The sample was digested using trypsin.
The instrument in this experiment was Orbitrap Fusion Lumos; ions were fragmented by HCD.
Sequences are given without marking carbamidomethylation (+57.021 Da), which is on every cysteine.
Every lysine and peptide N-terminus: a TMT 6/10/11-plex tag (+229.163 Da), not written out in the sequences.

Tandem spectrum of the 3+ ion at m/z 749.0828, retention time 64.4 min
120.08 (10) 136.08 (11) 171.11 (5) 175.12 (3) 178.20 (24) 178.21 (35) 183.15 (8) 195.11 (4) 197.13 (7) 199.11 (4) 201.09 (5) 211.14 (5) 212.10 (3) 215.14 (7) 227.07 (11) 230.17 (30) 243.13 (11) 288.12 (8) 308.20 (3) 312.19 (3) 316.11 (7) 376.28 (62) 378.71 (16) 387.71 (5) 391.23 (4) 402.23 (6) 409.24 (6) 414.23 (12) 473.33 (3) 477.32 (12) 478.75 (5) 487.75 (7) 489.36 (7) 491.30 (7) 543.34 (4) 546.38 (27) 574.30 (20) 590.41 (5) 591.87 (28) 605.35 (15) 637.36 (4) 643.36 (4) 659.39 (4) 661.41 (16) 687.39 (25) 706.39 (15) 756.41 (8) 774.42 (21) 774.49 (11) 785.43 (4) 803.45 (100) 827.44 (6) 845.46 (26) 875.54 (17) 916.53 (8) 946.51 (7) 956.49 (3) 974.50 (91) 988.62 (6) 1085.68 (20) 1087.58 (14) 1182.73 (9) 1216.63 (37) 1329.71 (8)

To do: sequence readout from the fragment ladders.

The precursor m/z of 749.0828 at charge 3+ translates to a neutral mass of 2244.227 Da.

In the y series, reading runs from the C-terminus and begins at water plus a proton (19.018):
y1 376.28: +357.26 = K(+229.16)
y2 491.30: +115.02 = D
y3 605.35: +114.05 = N
y4 706.39: +101.04 = T
y5 803.45: +97.06 = P
y6 916.53: +113.08 = L/I
Interval from the last y ion to the full peptide (MH+): 1328.70 = a stretch that the mass alone does not identify

The b series is read from the N-terminus and starts from a proton (1.007):
b 574.30: +573.29 = a stretch that the mass alone does not identify
b 687.39: +113.09 = L/I
b 774.42: +87.03 = S
b 845.46: +71.04 = A
b 974.50: +129.04 = E
b 1087.58: +113.08 = L/I
b 1216.63: +129.05 = E
b 1329.71: +113.08 = L/I

From these steps alone: <gap 573.29>LSAELELLPTNDK. Read L as L or I.

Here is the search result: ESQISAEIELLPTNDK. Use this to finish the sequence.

The gap of 573.29 is [+229.1629]-ESQ, calculated 573.296.
The peptide's calculated mass is 2244.225 Da.

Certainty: 99%
Peaks accounted for:
376.28: y1
491.30: y2
605.35: y3
706.39: y4
803.45: y5
402.23: y5^2
916.53: y6
574.30: b3
687.39: b4
774.42: b5
845.46: b6
974.50: b7
1087.58: b8
1216.63: b9
1329.71: b10
785.43: y5-18
756.41: b5-18
827.44: b6-18
956.49: b7-18
659.39: a4
946.51: a7
171.11: PT-28 internal
183.15: LP-28 internal
199.11: PT internal
201.09: AE internal
211.14: LP internal
215.14: EI-28 internal
243.13: EI internal
288.12: SAE internal
312.19: LPT internal
230.17: intact tag